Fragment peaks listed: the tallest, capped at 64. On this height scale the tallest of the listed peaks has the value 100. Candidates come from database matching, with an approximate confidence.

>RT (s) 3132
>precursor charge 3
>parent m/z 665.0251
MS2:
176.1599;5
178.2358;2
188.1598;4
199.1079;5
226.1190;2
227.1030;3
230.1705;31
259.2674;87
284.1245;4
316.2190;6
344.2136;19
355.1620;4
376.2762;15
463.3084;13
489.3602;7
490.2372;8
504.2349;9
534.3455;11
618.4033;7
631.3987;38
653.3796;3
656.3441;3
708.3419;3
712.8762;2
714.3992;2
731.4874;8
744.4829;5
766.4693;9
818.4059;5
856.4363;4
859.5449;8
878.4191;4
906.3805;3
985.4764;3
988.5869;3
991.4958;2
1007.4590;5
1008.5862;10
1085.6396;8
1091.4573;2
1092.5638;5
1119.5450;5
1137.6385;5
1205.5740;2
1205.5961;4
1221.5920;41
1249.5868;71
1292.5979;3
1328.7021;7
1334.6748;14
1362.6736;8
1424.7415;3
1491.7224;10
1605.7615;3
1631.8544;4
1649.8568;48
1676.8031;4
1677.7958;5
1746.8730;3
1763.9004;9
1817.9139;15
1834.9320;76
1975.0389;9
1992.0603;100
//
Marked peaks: y1 at 376.28, y2 at 463.31, y3 at 534.35, y4 at 631.40, y5 at 744.48, y8 at 1137.64, y11 at 1424.74, y11 2+ at 712.88, y13 at 1649.86, b1 at 344.21, b6 at 856.44, b7 at 1007.46, b9 at 1249.59, b10 at 1362.67, y13-H2O at 1631.85, a1 at 316.22, a9 at 1221.59, a10 at 1334.67, whole tag at 230.17
Possible identities:
* [+229.1629]-NPQTGEEIEIPASK[+229.1629] + a sodium ion in place of a proton (+21.982 Da) (site open): 0.90
Protein's organism: Bacillus subtilis

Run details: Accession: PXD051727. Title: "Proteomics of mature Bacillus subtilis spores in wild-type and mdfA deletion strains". Sample organism: Bacillus subtilis PY79. Recorded for this sample: strain: PY79; material: mature spores; extract: high pH reversed-phase peptide fraction; fraction: 2. Digestion enzyme: trypsin. The instrument in this experiment was Orbitrap Fusion.